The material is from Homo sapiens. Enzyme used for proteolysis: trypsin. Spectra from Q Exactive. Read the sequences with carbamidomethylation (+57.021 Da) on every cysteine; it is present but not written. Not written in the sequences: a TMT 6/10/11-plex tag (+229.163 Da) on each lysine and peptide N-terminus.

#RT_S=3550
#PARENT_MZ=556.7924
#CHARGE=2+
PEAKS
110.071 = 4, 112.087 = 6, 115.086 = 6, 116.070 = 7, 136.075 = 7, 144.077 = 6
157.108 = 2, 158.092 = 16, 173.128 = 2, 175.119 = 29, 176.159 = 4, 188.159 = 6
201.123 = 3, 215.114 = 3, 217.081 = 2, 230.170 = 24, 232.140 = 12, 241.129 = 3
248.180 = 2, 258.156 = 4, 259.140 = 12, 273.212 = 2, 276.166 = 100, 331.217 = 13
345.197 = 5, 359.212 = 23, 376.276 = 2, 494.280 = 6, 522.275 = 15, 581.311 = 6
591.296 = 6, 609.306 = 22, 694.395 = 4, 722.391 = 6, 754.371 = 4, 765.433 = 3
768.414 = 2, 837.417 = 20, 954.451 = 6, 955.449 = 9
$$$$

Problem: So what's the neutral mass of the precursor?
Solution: It is 1111.570 Da, since (m/z − 1.00728) × 2 gives that value.

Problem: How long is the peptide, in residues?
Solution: 7 amino acid residues.

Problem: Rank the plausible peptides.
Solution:
1) EYSLDTR [0.99]

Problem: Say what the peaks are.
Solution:
imm R-NH3: 112.087
imm Y: 136.075
y(1)-H2O: 157.108
y(1)-NH3: 158.092
int(SL-CO): 173.128
y(1): 175.119
int(SL): 201.123
int(DT): 217.081
tag ion: 230.170
y(2)-H2O: 258.156
y(2)-NH3: 259.140
y(2): 276.166
a(1): 331.217
b(1): 359.212
a(2): 494.280
b(2): 522.275
a(3): 581.311
b(3)-H2O: 591.296
b(3): 609.306
a(4): 694.395
b(4): 722.391
y(6): 754.371
b(5): 837.417

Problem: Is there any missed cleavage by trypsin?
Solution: No missed cleavages.